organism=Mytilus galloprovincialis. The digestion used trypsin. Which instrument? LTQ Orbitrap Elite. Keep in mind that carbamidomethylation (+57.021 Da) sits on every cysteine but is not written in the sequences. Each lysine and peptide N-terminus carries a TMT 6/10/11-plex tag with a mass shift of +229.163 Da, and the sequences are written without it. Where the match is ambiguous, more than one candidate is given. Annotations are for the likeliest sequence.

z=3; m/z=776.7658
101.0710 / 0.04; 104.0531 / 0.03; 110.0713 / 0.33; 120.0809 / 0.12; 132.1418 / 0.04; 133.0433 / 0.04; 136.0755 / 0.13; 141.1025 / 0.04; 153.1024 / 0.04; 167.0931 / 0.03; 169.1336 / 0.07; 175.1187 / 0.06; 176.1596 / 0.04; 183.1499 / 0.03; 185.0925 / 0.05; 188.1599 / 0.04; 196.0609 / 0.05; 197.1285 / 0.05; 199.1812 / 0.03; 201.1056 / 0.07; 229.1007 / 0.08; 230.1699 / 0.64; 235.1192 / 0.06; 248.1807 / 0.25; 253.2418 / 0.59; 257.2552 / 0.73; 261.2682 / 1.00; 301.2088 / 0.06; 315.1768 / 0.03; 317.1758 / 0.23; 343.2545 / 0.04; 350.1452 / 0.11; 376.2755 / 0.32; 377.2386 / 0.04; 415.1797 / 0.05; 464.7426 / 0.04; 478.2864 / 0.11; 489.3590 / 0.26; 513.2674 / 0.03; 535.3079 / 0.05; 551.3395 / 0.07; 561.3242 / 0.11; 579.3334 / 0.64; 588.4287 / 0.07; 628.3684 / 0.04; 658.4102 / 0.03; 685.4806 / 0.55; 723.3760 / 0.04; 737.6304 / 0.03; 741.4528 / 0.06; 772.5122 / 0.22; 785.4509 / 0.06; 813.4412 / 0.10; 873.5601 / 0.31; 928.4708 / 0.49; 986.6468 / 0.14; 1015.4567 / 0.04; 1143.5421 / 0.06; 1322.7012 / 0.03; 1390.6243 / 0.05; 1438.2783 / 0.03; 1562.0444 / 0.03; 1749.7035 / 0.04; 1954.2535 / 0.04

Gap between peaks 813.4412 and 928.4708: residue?
With a residue mass of 115.0269, aspartate (D) matches the gap of 115.0296.

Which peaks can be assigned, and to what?
y1 +K = 376.28, y2 +L = 489.36, y3 +V = 588.43, y4 +P = 685.48, y5 +S = 772.51, y6 +T = 873.56, y7 +L = 986.65, b1 +F = 377.24, b2 +T = 478.29, b3 +T = 579.33, b5 +PH = 813.44, b6 +D = 928.47, b6(2+) = 464.74, b7(2+) +P = 513.27, b3-H2O = 561.32, a3 = 551.34, a5 = 785.45, internal-PV-CO = 169.13, internal-SP = 185.09, internal-PV = 197.13, internal-PM-CO = 201.11, internal-PM = 229.10, internal-PH = 235.12, internal-PHD = 350.15, internal-PMW = 415.18, immonium M = 104.05, immonium H = 110.07, immonium F = 120.08, tag ion = 230.17

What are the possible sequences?
  FTTPHDPMWLTSPVLK (confident)

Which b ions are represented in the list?
b1, b2, b3, b5, b6 and b7.